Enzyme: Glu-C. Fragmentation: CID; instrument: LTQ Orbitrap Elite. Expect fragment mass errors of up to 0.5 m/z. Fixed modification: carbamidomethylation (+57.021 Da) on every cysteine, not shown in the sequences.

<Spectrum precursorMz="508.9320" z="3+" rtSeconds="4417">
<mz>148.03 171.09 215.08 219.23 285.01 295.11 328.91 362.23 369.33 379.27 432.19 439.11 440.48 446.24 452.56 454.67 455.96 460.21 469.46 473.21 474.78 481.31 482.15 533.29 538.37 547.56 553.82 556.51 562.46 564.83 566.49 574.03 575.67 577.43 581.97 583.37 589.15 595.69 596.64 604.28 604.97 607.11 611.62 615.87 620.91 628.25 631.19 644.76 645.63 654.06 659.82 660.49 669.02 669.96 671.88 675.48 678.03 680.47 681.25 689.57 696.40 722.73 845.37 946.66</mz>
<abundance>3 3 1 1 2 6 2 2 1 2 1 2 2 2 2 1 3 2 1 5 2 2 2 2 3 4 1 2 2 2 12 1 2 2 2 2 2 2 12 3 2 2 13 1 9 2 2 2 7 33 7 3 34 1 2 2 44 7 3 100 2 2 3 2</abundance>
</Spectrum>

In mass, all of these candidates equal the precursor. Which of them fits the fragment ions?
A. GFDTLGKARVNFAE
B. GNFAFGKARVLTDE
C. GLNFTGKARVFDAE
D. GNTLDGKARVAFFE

Candidate C. b and y ion matches: 6 for A, 5 for B, 14 for C and 5 for D.

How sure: near certain, 99%
Labelled peaks: y1 at 148.03; b2 at 171.09; b3 at 285.01; b9^2+ at 473.21; y10-18^2+ at 538.37; y10^2+ at 547.56; b11^2+ at 596.64; y11-18^2+ at 611.62; y11^2+ at 620.91; b12^2+ at 654.06; y12-18^2+ at 669.02; y12^2+ at 678.03; b13-18^2+ at 680.47; b13^2+ at 689.57